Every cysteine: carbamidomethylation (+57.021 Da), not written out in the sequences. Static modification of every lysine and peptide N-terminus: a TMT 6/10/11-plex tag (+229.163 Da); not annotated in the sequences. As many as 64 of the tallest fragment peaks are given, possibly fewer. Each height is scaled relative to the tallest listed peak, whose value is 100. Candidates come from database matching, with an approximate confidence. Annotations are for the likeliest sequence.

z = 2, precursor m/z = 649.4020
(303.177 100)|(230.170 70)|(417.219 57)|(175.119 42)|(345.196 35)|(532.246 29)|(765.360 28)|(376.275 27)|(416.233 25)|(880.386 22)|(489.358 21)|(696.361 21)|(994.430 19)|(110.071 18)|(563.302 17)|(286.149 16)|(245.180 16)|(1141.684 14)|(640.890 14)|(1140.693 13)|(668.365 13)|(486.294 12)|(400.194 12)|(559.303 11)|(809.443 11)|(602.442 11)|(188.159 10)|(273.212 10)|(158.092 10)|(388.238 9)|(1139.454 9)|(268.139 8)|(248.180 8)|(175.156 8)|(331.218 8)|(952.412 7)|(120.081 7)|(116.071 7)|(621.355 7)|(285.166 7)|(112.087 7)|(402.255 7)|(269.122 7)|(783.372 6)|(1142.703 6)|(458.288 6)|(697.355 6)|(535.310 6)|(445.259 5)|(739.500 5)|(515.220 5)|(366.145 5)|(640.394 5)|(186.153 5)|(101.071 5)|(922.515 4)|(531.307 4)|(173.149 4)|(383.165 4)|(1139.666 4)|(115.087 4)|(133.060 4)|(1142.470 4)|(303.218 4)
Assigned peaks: 376.28: y1 +K, 489.36: y2 +L, 602.44: y3 +I, 739.50: y4 +H, 331.22: b1 +T, 445.26: b2 +N, 559.30: b3 +N, 696.36: b4 +H, 809.44: b5 +I, 303.22: a1, 531.31: a3, 668.37: a4, 640.39: precursor-18(2+), 640.89: precursor-17(2+), 110.07: immonium H, 230.17: whole tag
Proposed sequence: TNNHILK
P(correct): 0.99
Modified residues: only the fixed ones | Molecular formula: C52[13C]8H102N14[15N]2O15 | Theoretical neutral mass: 1296.7920 Da | Error: -1.9 ppm | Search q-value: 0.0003 | Source protein: Serpin domain-containing protein (SERPIND1, A0ABI8AET7) | Protein positions: 259-265

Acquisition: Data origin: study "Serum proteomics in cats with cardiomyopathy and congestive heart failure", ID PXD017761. Origin (species): Felis catus. The protein sample was treated with trypsin for digestion. Recorded on Q Exactive.